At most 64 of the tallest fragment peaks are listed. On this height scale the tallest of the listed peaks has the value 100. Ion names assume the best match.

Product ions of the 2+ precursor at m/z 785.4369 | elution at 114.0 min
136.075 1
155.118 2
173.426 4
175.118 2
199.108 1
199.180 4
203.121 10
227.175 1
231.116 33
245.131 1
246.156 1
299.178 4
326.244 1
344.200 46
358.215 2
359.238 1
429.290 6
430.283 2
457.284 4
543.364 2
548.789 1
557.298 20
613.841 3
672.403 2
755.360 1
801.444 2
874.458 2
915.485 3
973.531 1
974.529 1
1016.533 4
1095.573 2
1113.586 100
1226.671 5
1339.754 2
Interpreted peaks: 175.118: y1 | 246.156: y2 | 359.238: y3 | 543.364: y5 | 672.403: y6 | 801.444: y7 | 915.485: y8 | 1016.533: y9 | 1113.586: y10 | 557.298: y10++ | 1226.671: y11 | 613.841: y11++ | 1339.754: y12 | 231.116: b2 | 344.200: b3 | 457.284: b4 | 1095.573: y10-H2O | 548.789: y10-NH3++ | 203.121: a2 | 429.290: a4 | 199.108: int(PT) | 199.180: int(LI-CO) | 227.175: int(LI) | 245.131: int(ML) | 358.215: int(MLI)
Likeliest peptide: VMLIPTNEELAIAR
Posterior probability: 99%
Alternatives: none
PTMs: none | Molecular formula: C69H120N18O21S | Precursor mass error: -0.2 ppm | Explained intensity: 93% | Bond coverage: 11 of 13 | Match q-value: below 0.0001 | Precursor neutral mass: 1568.859 Da

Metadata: The sample: material: cell lysate; treatment: vehicle (DMSO); time: 4 h. Protease used: trypsin. The measurements were made on Orbitrap Fusion.